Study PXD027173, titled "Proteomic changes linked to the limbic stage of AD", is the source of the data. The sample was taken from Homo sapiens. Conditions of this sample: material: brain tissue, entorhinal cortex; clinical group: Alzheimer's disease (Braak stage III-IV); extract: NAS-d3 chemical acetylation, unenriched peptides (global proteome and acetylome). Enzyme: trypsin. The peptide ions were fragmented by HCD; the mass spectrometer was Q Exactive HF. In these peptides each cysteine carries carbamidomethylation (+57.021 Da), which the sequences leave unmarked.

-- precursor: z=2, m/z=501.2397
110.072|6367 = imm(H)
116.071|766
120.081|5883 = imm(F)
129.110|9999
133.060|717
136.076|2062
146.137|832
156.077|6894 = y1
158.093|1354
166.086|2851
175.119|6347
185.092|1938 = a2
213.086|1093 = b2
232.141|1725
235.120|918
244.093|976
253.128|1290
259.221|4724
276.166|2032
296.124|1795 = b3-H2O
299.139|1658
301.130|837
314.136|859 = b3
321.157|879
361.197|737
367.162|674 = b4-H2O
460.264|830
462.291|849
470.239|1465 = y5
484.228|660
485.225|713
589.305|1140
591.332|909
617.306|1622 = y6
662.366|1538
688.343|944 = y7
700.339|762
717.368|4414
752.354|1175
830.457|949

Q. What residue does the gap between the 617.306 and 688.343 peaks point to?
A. For a gap of 71.037, the match is alanine (A), with residue mass 71.037.

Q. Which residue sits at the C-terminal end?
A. H, that is, histidine.

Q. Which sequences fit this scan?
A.
1) DPTAFGSGIH (confident, 99%)